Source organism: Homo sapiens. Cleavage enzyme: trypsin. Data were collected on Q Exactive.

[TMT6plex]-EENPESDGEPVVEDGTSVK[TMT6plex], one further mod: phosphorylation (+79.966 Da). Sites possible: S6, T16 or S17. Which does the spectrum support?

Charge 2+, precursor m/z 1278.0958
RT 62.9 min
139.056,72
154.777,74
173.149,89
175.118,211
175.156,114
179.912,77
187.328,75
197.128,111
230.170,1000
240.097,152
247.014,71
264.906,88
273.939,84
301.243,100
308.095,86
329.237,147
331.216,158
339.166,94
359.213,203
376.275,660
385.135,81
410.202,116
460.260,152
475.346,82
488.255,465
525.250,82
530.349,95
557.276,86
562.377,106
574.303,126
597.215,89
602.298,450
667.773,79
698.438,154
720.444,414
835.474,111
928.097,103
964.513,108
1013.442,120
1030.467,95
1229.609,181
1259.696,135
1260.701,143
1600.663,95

Placement on S6 fits y5 at 720.444, y6 at 835.474 and y10 at 1259.696; placement on T16 does not. A modification at S6 accounts for y5 at 720.444, y6 at 835.474 and y10 at 1259.696, whereas one at S17 does not. Site assignment: S6 ([TMT6plex]-EENPES[Phospho]DGEPVVEDGTSVK[TMT6plex]).

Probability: 0.99
Annotation:
internal-PV: 197.13
cleaved tag: 230.17
a1: 331.22
b1: 359.21
y1: 376.28
a2: 460.26
y2: 475.35
b2: 488.26
y3: 562.38
a3: 574.30
b3: 602.30
y5: 720.44
y6: 835.47
y7: 964.51
y10: 1259.70
y10 isotope: 1260.70